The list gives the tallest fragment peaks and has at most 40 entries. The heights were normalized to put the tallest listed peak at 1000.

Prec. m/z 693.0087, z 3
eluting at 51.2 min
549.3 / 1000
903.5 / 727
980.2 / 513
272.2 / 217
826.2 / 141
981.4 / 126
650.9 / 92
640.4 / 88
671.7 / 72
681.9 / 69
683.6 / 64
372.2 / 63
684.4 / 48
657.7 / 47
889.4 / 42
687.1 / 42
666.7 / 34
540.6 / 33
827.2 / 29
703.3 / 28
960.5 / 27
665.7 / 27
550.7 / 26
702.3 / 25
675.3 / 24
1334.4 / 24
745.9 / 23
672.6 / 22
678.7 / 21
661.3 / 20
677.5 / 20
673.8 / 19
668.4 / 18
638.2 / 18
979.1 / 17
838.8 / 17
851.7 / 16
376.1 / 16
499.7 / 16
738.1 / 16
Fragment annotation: 272.2 y2 +PR, 372.2 y5 2+ +RWE, 549.3 y9 2+, 889.4 y14 2+, 702.3 b4, 980.2 b6 +YD, 1334.4 b10, 745.9 b11 2+ +R, 903.5 b13 2+ +WE, 687.1 parent-H2O 3+
Peptide candidates:
- [TMT6plex]-ALQC[Carbamidomethyl]YDPAADRWEPR - 99%
PTMs: a TMT 6/10/11-plex tag on the N-terminus and carbamidomethylation on C4; Chemical formula: C88[13C]4H138N25[15N]O27S; Mass error: -0.4 ppm; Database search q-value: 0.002; Taxon: Mus musculus; Precursor neutral mass: 2076.004 Da; Order taken from the database: L2-C4, Y5-D6, P7-D10, W12-E13, P14-R15

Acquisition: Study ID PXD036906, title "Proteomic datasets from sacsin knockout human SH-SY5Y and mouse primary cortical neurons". Organism(s): Mus musculus. Protease used: trypsin. The fragments were produced by CID. Fragments were measured at unit resolution, so match them within 0.5 m/z.